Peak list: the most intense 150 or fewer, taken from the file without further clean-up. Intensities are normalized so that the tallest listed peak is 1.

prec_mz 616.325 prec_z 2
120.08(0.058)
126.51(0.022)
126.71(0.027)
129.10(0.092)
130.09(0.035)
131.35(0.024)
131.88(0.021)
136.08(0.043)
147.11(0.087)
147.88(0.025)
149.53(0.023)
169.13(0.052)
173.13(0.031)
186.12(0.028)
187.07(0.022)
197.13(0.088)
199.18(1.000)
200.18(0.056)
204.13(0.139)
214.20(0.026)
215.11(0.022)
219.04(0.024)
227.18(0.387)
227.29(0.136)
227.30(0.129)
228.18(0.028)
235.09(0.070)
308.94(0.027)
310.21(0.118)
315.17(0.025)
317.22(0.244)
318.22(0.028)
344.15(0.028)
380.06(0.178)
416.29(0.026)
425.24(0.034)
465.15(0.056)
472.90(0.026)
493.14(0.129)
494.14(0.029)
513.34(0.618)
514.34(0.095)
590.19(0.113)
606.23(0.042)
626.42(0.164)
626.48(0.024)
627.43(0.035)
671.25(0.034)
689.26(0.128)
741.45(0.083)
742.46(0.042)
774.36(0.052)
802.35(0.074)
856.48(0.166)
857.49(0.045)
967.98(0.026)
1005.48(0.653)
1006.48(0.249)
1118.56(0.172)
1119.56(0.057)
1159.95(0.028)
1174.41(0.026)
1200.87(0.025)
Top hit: ILC[Methylthio]DDLPVLGK
ID confidence: 99%
Next best: none
Chemical formula: C54H94N12O16S2; Monoisotopic mass: 1230.6352 Da; Intensity explained: 79%; Backbone bonds with an ion: 10 of 10; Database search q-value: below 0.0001; Neutral mass: 1230.635 Da
Peaks accounted for: 199.18 -> a2, 1005.48 -> y9, 513.34 -> y5, 227.18 -> b2, 1006.48 -> y9 iso1, 317.22 -> y3, 380.06 -> int C[Methylthio]DD, 1118.56 -> y10, 856.48 -> y8, 626.42 -> y6, 204.13 -> y2, 493.14 -> int LC[Methylthio]DD, 310.21 -> int LPV, 514.34 -> y5 iso1, 129.10 -> y1-H2O, 197.13 -> int PV, 147.11 -> y1, 741.45 -> y7, 1119.56 -> y10 iso1, 200.18 -> a2 iso1, 169.13 -> int PV-CO, 857.49 -> y8 iso1, 606.23 -> b5, 742.46 -> y7 iso1, 130.09 -> y1-NH3, 627.43 -> y6 iso1, 425.24 -> int DLPV, 494.14 -> int LC[Methylthio]DD iso1, 228.18 -> b2 iso1, 318.22 -> y3 iso1, 344.15 -> int DDL, 186.12 -> y2-H2O, 416.29 -> y4

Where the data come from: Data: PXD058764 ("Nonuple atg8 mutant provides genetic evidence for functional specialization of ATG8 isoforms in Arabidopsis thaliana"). Sample origin: Arabidopsis thaliana. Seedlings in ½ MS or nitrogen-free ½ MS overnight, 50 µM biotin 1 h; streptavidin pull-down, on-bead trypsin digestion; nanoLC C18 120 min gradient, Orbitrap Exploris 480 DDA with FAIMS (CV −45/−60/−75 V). Enzymatic digestion was performed using trypsin. MS instrument: Orbitrap Exploris 480 | fragmentation: HCD.